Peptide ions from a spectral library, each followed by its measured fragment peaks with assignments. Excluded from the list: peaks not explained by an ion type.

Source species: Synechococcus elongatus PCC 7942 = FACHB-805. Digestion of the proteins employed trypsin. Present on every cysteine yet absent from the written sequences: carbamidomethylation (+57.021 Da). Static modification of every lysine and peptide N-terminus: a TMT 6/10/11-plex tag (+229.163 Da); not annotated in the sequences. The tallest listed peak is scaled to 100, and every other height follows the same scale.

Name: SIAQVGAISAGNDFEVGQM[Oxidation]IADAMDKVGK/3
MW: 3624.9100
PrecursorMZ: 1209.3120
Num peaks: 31
120.081 16 F immonium
230.171 100 whole tag
317.203 18 b1
376.276 22 y1
402.291 9 a2
416.272 10 y2-NH3
430.287 24 b2
433.297 28 y2
445.316 38 y4^2
501.324 29 b3
532.366 12 y3
601.387 11 a4
603.869 16 y7^2
629.383 55 b4
700.458 9 a5
728.451 44 b5
785.473 28 b6
856.509 60 b7
889.624 25 y4
969.594 51 b8
1056.626 22 b9
1109.654 9 b10-H2O
1127.666 12 b10
1187.980 13 p-CH4SO^3
1206.731 11 y7
1321.759 8 y8
1392.793 11 y9
1413.760 13 b13
1588.906 11 y11-CH4SO
1689.865 12 b15
1773.997 10 y13-CH4SO
Posterior probability: 99%

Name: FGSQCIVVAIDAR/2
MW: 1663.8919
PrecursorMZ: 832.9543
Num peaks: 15
112.087 4 R-NH3 immonium
120.081 9 F immonium
158.093 5 y1-NH3
175.119 27 y1
229.130 4 y2-NH3
230.170 100 whole tag
246.156 34 y2
349.244 19 a1
377.239 23 b1
809.380 6 b5
922.466 6 b6
1021.535 8 b7
1120.601 6 b8
1288.670 5 y12
1419.750 4 b11
Posterior probability: 99%

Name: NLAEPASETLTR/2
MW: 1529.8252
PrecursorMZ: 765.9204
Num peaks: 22
158.092 9 y1-NH3
175.119 45 y1
217.082 6 SE internal
230.170 100 whole tag
259.141 11 y2-NH3
316.218 13 a1
344.213 55 b1
429.302 26 a2
457.298 36 b2
490.298 16 y4
528.334 34 b3
629.383 10 a4
657.377 51 b4
756.913 11 p-H2O^2
757.407 27 p-NH3^2
825.470 11 b6
874.463 64 y8
912.501 11 b7
1003.501 19 y9
1041.545 8 b8
1074.544 15 y10
1187.627 17 y11
Posterior probability: 99%

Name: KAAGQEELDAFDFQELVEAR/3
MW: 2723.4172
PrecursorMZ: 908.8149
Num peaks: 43
120.081 32 F immonium
158.093 8 y1-NH3
175.119 36 y1
229.119 5 LD internal
230.170 37 whole tag
246.156 37 y2
258.109 6 QE internal
263.103 6 FD internal
276.134 5 FQ internal
294.218 5 b1^2
329.737 9 b2^2
365.255 10 b3^2
375.199 10 y3
393.766 9 b4^2
457.795 27 b5^2
474.268 8 y4
522.317 50 b6^2
586.838 71 b7^2
587.428 10 b1
643.379 17 b8^2
691.888 7 b9-H2O^2
692.381 7 b9-NH3^2
700.893 100 b9^2
716.394 15 y6
729.502 6 b3
736.411 24 b10^2
786.524 6 b4
809.946 5 b11^2
827.427 5 y7-NH3
844.452 15 y7
867.459 30 b12^2
903.142 8 p-NH3^3
914.582 8 b5
991.521 48 y8
1043.630 6 b6
1106.549 29 y9
1172.671 10 b7
1253.617 24 y10
1324.655 31 y11
1400.780 8 b9
1439.681 28 y12
1552.765 12 y13
1681.811 5 y14
Posterior probability: 99%